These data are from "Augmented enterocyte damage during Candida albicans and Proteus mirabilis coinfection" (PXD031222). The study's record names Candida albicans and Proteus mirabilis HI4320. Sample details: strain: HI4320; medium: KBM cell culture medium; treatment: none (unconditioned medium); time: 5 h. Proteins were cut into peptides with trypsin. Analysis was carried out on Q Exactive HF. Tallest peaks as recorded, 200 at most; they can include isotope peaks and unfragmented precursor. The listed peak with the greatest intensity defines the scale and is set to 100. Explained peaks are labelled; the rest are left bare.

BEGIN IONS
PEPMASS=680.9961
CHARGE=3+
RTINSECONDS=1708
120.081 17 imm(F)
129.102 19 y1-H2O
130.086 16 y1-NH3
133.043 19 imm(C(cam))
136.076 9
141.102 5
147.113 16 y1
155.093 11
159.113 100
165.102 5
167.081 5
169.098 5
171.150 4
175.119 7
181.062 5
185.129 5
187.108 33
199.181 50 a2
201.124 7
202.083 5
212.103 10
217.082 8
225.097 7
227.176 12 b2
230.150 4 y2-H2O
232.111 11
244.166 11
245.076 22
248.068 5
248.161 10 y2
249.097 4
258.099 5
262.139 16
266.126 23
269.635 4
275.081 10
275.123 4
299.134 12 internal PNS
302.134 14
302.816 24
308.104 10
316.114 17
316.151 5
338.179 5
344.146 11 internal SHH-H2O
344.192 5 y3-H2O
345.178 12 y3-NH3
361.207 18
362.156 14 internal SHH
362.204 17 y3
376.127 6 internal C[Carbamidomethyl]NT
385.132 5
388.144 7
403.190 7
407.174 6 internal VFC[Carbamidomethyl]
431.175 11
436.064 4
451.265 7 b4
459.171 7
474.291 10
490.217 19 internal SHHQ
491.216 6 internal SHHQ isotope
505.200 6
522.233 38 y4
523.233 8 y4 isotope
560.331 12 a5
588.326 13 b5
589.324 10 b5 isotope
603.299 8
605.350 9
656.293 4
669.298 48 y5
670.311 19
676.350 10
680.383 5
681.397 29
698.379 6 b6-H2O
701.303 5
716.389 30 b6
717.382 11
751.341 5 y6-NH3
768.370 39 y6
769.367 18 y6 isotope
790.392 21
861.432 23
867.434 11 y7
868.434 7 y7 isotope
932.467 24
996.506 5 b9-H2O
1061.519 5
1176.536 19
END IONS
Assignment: LLSHHQPNSC[Carbamidomethyl]VVFC[Carbamidomethyl]NTK [99%]
Elemental formula: C87H137N27O26S2 | Share of listed intensity explained: 44% | Measured neutral mass: 2039.966 Da | Order taken from the database: S3-H4, P7-C10
Likely co-fragmented peptide: SVDEAANSDIVDK, 2+, precursor 681.82. Ions: 187.108 is b2, 262.139 is y2, 302.134 is b3, 361.207 is y3, 431.175 is b4, 474.291 is y4, 676.350 is y6, 790.392 is y7, 861.432 is y8, 932.467 is y9, 1176.536 is y11